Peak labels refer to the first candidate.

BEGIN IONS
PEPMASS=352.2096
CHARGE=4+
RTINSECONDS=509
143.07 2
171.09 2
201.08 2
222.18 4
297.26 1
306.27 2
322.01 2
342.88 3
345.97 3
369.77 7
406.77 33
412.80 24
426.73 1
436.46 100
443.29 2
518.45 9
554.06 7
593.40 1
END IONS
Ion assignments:
mz,ion
443.29,y5
222.18,y5(2+)
518.45,y11(2+)
554.06,y12(2+) +A
369.77,y12(3+)
412.80,y13(3+) +E
436.46,y14(3+) +A
171.09,b2 +VA
406.77,y13-18(3+)
143.07,a2
Match: VAEAPAKKPAPAAGK (very high)
Modifications: none | Mass error: +0.3 ppm | Bonds covered: 5 of 14 | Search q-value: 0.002 | Order not fixed by the main ion series: P5-A10, P11-K15

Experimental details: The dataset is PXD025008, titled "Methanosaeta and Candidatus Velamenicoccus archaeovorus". Recorded for this sample: run type: fraction series; organism: Methanosaeta and Candidatus Velamenicoccus archaeovorus (enrichment culture); material: cells; medium: methanogenic medium with limonene as carbon source; extract: 10 000 S pellet (10kS cells); fraction: gel slice 10. Enzyme used for proteolysis: trypsin. The mass spectrometer used was LTQ Orbitrap Velos, with CID as the fragmentation method. Expect fragment mass errors of up to 0.5 m/z.